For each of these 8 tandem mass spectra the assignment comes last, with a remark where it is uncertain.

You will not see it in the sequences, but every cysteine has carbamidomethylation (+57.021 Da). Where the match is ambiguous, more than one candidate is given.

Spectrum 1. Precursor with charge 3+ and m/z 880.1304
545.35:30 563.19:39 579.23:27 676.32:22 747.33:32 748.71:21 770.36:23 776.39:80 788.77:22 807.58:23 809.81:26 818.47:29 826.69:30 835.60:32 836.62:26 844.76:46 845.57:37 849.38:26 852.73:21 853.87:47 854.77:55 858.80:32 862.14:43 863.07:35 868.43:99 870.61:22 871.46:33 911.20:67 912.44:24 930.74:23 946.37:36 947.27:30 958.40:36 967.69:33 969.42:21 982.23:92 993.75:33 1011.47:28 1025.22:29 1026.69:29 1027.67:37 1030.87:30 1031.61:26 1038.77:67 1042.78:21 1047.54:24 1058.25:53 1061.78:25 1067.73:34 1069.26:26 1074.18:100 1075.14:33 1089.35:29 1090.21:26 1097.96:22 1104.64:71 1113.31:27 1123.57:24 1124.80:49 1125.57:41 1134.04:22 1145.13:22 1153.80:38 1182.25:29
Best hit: MYPLSIGSNVGTTTTAILAALATDTR (0.90)
Intensity explained: 32% | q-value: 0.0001 | Order taken from the database: M1-L4, S5-I6, G7-S8, N9-I17, T25-R26
Assigned peaks: 563.19 y5, 676.32 y6, 747.33 y7, 818.47 y8, 849.38 b8, 854.77 b17^2, 911.20 b18^2, 946.37 b19^2 or b9-17, 967.69 y20^2, 982.23 b20^2, 1026.69 y10-18, 1038.77 b21^2, 1067.73 y22^2, 1074.18 b22^2, 1124.80 b23^2, 1182.25 b24^2

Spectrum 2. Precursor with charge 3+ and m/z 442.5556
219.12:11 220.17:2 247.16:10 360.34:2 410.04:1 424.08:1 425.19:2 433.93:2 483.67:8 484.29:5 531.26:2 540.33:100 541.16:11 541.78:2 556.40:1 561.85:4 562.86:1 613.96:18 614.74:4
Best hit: VFLFEFSHDGK (0.99)
Intensity explained: 81% | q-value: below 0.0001 | Order taken from the database: F4-D9, G10-K11
Assigned peaks: 219.12 a2, 247.16 b2, 483.67 y8^2, 540.33 y9^2, 561.85 b9^2, 613.96 y10^2

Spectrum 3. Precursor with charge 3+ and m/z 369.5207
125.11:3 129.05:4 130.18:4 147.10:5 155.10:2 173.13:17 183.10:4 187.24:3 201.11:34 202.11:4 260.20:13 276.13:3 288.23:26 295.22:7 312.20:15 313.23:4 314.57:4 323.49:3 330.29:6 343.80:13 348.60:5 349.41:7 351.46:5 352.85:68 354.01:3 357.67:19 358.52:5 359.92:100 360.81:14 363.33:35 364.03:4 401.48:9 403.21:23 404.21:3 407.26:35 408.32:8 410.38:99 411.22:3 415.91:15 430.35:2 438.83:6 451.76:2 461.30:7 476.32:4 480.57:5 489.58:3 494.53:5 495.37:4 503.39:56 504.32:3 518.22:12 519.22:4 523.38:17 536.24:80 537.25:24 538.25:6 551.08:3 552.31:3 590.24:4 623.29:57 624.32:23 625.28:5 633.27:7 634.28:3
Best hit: TWDDKSVQK (0.99)
Intensity explained: 33% | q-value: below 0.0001 | Order taken from the database: S6-Q8
Assigned peaks: 147.10 y1, 288.23 b2, 343.80 y6-18^2, 352.85 y6^2, 401.48 y7-18^2, 403.21 b3, 404.21 b3+i, 410.38 y7^2, 461.30 y4, 503.39 y8^2, 518.22 b4, 519.22 b4+i

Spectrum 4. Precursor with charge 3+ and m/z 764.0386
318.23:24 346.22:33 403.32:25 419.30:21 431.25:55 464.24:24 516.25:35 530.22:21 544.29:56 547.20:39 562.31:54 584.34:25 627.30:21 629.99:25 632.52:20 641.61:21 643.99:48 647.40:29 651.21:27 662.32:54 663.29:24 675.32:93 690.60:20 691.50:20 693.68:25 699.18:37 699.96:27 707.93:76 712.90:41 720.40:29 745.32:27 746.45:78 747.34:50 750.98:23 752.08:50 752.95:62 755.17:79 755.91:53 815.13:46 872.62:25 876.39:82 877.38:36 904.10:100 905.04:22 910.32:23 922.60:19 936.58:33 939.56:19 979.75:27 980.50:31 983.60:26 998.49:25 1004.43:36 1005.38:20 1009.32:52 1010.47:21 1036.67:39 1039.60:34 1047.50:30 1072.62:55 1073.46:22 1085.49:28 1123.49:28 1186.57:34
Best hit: AFLDKDGYVNYQLTDQSGQK (0.99)
Intensity explained: 40% | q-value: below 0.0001 | Order taken from the database: A1-F2, L3-D4, K5-Y8, L13-T14, S17-Q19
Assigned peaks: 419.30 y4, 530.22 y5-17, 547.20 y5, 562.31 b10^2, 584.34 y10^2, 641.61 y11^2, 643.99 b11^2, 662.32 y6, 663.29 y6+i, 707.93 b12^2, 745.32 y7-18, 815.13 b14^2, 872.62 b15^2, 876.39 y8, 877.38 y8+i, 910.32 b8, 922.60 y16^2, 936.58 b16^2, 979.75 y17^2 or b17^2, 1004.43 y9, 1005.38 y9+i, 1009.32 b9, 1010.47 b9+i, 1036.67 y18^2, 1072.62 b19^2, 1123.49 b10

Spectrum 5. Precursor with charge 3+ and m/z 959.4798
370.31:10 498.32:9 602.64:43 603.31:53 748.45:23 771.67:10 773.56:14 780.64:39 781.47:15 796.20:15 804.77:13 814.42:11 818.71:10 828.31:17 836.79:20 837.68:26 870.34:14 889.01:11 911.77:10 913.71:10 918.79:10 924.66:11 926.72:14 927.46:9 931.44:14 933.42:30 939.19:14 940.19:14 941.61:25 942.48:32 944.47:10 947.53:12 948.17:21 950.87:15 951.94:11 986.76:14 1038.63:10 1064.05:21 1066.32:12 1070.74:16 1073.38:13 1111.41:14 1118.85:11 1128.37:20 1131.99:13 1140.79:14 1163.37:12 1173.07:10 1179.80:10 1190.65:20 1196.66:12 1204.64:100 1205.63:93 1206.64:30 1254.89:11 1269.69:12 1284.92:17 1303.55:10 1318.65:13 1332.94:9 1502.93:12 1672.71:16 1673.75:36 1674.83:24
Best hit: AGQIQGSMSTGGGAQGGGGIPQDIQSIIYK (0.60)
Assigned peaks: 370.31 b4, 498.32 b5, 603.31 y10^2, 773.56 y15^2, 780.64 b19^2, 836.79 b20^2, 837.68 y16^2, 933.42 a10, 1204.64 y10, 1205.63 y10+i, 1672.71 b20, 1673.75 y16, 1674.83 y16+i

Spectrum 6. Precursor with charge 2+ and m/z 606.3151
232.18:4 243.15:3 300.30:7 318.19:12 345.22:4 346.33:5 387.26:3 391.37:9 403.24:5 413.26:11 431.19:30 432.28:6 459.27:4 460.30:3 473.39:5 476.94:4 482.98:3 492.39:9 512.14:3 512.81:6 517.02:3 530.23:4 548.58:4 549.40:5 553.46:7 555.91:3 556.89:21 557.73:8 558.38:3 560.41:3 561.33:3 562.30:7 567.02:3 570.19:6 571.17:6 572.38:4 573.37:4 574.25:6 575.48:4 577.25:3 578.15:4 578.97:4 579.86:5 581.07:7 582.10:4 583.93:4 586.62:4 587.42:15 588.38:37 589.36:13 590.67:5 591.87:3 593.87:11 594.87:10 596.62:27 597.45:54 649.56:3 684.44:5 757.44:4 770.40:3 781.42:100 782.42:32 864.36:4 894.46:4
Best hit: STELPPSPAGQK (0.99)
Intensity explained: 45% | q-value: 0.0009 | Order taken from the database: S1-E3, S7-K12
Assigned peaks: 318.19 b3, 391.37 y8^2, 413.26 b4-18, 431.19 b4, 432.28 b4+i, 587.42 y6, 597.45 p-18^2, 781.42 y8, 782.42 y8+i, 894.46 y9

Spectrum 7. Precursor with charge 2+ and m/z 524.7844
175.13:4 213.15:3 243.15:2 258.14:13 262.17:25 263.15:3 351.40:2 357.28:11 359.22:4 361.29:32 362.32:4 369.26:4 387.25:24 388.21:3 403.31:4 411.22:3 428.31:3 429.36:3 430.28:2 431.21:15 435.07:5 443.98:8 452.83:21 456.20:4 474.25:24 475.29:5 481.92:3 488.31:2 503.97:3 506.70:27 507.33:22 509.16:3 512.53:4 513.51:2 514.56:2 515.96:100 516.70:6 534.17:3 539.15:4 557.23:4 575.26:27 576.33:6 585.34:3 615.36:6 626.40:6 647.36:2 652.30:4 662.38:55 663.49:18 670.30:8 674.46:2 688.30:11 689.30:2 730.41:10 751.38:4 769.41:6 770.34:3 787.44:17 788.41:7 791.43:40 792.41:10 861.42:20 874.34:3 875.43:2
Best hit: SGLESTLVSR (0.99)
Intensity explained: 68% | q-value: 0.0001 | Order taken from the database: S1-G2, S5-L7
Assigned peaks: 175.13 y1, 258.14 b3, 262.17 y2, 359.22 a4, 361.29 y3, 362.32 y3+i, 369.26 b4-18, 387.25 b4, 388.21 b4+i, 452.83 y8^2, 474.25 y4 or b5, 515.96 p-18^2, 557.23 b6-18, 575.26 b6 or y5, 662.38 y6, 663.49 y6+i, 670.30 b7-18, 688.30 b7, 689.30 b7+i, 769.41 b8-18, 770.34 b8-18+i, 787.44 b8, 788.41 b8+i, 791.43 y7, 792.41 y7+i

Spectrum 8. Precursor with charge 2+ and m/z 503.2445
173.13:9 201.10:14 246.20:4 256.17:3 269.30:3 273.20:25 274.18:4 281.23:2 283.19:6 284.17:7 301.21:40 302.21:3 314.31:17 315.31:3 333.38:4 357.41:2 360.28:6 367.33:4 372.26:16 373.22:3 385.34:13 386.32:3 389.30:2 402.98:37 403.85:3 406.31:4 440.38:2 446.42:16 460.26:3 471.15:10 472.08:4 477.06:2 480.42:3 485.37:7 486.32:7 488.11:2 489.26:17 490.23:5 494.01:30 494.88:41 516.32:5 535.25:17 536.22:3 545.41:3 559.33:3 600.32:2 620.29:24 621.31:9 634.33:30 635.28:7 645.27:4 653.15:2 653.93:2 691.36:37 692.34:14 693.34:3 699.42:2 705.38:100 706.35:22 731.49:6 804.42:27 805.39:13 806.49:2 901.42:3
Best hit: NWAVEVCK (0.99)
Intensity explained: 47% | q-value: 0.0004 | Order taken from the database: C7-K8
Assigned peaks: 273.20 a2, 283.19 b2-18, 284.17 b2-17, 301.21 b2, 372.26 b3, 373.22 b3+i, 406.31 y3, 446.42 y7^2, 471.15 b4, 472.08 b4+i, 494.01 p-18^2, 535.25 y4, 536.22 y4+i, 600.32 b5, 634.33 y5, 635.28 y5+i, 699.42 b6, 705.38 y6, 706.35 y6+i

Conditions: Sample from Magallana gigas. Enzyme: trypsin. Low-resolution MS/MS; allow 0.5 m/z on fragment masses.